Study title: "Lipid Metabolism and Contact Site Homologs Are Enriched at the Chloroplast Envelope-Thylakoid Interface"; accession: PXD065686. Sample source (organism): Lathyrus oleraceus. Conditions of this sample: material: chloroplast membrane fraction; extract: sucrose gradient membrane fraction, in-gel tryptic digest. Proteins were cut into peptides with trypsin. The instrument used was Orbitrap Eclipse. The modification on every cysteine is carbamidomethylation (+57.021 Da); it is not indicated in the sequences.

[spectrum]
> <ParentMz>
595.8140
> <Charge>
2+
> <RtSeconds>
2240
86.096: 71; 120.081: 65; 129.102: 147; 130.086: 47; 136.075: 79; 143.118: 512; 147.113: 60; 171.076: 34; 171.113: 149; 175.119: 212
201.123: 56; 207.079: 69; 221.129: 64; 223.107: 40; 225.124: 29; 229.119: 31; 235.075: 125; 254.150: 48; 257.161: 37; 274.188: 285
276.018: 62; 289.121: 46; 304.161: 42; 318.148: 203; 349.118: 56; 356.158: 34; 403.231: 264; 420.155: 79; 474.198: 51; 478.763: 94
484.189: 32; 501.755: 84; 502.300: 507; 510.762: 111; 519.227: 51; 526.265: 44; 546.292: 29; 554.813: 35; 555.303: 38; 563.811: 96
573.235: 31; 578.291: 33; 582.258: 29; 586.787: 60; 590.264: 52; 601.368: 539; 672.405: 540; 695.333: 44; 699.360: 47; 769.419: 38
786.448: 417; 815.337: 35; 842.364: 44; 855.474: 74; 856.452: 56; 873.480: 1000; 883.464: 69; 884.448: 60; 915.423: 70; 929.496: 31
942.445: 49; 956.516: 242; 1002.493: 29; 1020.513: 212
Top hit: GIM(ox)SNAVVEVR, secure
Mods: oxidation on M3
Precursor error: +0.8 ppm
Bonds covered: 9 of 10
Observed mass: 1189.613 Da
Order taken from the database: G1-I2
Fragment ions:
mz,ion
86.096,L/I immonium
143.118,a2
171.113,b2
175.119,y1
201.123,internal VE-CO
207.079,internal M(ox)S-CO
229.119,internal VE
235.075,internal M(ox)S
254.150,b3-CH4SO
257.161,y2-NH3
274.188,y2
318.148,b3
349.118,internal M(ox)SN
403.231,y3
420.155,internal M(ox)SNA
478.763,y9-CH4SO++
501.755,y9-H2O++
502.300,y4
510.762,y9++
519.227,b5
526.265,b6-CH4SO
573.235,b6-NH3
590.264,b6
601.368,y5
672.405,y6
769.419,y7-NH3
786.448,y7
855.474,y8-H2O
856.452,y8-NH3
873.480,y8
956.516,y9-CH4SO
1020.513,y9